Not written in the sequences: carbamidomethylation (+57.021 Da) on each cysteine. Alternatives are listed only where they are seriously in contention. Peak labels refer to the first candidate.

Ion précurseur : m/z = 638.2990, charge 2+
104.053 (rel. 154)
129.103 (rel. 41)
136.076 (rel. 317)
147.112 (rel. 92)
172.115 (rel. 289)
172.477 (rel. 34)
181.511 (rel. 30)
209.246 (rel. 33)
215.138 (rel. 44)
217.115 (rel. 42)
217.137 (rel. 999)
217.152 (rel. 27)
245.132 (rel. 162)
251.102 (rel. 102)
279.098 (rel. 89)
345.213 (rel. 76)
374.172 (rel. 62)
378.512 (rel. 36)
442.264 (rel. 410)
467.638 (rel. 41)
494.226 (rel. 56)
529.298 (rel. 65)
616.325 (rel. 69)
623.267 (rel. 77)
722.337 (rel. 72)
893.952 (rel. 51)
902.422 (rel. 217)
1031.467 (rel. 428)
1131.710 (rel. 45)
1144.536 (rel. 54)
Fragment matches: y1 +K 147.11; y3 +PT 345.21; y4 +P 442.26; y5 +S 529.30; y6 +S 616.33; y9 +GND 902.42; y10 +E 1031.47; y11 +I 1144.54; b2 +MI 245.13; b3 +E 374.17; y1-H2O 129.10; a2 217.14; imm. M 104.05
Best match: MIEGNDSSPPTK, probability 99%
Modifications: none | Molecular formula: C52H86N14O21S | Theoretical neutral mass: 1274.5813 Da | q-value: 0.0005 | Source protein: Uncharacterized protein (LOC112276039, A0A2K1IK79) | Residues: 273-284 | Species: Physcomitrium patens | Observed mass: 1274.583 Da | Residues whose order the peaks leave open: G4-D6, P10-T11

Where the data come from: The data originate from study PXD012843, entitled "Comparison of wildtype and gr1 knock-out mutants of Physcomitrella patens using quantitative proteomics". The sample is from Physcomitrium patens. The sample: material: protonema; treatment: high light; time: 1 h; mixed genotypes: wild type background (plastid roGFP2 sensor line) and gr1 knockout. The peptides result from digestion with trypsin. Fragmentation was carried out by HCD, with Q Exactive as the instrument.